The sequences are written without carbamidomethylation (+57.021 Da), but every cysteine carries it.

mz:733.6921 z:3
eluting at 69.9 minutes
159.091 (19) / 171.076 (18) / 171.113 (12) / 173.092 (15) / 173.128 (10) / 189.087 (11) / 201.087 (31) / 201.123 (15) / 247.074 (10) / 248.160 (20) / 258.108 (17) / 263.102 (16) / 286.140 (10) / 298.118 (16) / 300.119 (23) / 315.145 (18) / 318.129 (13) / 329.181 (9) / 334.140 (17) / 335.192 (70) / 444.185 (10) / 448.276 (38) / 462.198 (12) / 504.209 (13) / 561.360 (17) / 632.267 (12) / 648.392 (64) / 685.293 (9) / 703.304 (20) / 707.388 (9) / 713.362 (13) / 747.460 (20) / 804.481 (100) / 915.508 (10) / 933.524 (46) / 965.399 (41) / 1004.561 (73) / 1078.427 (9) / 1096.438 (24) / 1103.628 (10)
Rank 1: TSEWQAFDMVAEGVSLLSTK 99%
Modifications: none
Elemental formula: C97H151N23O33S
Calculated mass: 2198.0565 Da
Share of listed intensity explained: 93%
Backbone bonds with an ion: 16 of 19
Protein: Toluene tolerance protein Ttg2 (VSAL_I0508, B6EMB2)
Protein positions: 160-179
Taxon: Aliivibrio salmonicida
Measured neutral mass: 2198.054 Da
What each peak is: y2 at 248.160, y3 at 335.192, y4 at 448.276, y5 at 561.360, y6 at 648.392, y7 at 747.460, y8 at 804.481, y9 at 933.524, y10 at 1004.561, y11 at 1103.628, b2 at 189.087, b3 at 318.129, b4 at 504.209, b5 at 632.267, b6 at 703.304, b8 at 965.399, b9 at 1096.438, y9-H2O at 915.508, b2-H2O at 171.076, b3-H2O at 300.119, b6-H2O at 685.293, b9-H2O at 1078.427, internal-VA at 171.113, internal-AE-CO at 173.092, internal-SL-CO at 173.128, internal-AE at 201.087, internal-SL at 201.123, internal-DM at 247.074, internal-AEG at 258.108, internal-FD at 263.102, internal-EGV at 286.140, internal-WQ at 315.145, internal-AFD at 334.140, internal-EWQ at 444.185, internal-QAFD at 462.198

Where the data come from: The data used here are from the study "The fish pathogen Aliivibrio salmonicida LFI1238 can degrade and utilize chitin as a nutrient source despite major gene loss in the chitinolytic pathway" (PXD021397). The sample comes from Aliivibrio salmonicida LFI1238. Sample conditions: strain: LFI1238; medium: minimal medium with 1% beta-chitin as sole carbon source; time: mid-exponential phase. Proteins were proteolysed with trypsin. Instrument = Q Exactive; fragmentation = HCD.